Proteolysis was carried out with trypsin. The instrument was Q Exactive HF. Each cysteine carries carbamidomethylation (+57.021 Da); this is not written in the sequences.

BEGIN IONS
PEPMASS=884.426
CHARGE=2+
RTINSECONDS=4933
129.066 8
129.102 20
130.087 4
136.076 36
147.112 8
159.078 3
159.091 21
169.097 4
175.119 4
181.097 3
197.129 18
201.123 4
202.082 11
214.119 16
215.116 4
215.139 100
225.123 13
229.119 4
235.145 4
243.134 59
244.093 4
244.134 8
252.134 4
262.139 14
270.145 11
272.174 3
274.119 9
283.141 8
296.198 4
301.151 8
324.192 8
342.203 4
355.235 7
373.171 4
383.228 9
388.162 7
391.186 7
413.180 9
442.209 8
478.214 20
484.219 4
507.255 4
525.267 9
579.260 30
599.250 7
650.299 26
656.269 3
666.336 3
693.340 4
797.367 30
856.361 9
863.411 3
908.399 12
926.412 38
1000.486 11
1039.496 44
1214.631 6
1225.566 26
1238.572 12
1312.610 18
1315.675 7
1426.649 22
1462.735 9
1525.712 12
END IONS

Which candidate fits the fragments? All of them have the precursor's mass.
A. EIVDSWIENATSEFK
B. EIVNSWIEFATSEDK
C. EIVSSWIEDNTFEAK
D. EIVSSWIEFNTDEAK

B

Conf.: high, 99%
Peak identities: 129.102 y1-H2O+, 130.087 y1-NH3+, 147.112 y1+, 159.091 W immonium, 202.082 int. NS, 214.119 int. VN, 215.139 a2+, 225.123 b2-H2O+, 243.134 b2+, 244.134 y2-H2O+, 262.139 y2+, 274.119 int. SW, 283.141 int. VNS-H2O, 301.151 int. VNS, 324.192 b3-H2O+, 342.203 b3+, 373.171 y3-H2O+, 388.162 int. NSW, 391.186 y3+, 478.214 y4+, 525.267 b5-H2O+, 579.260 y5+, 650.299 y6+, 797.367 y7+, 908.399 y8-H2O+, 926.412 y8+, 1039.496 y9+, 1225.566 y10+, 1312.610 y11+, 1426.649 y12+, 1525.712 y13+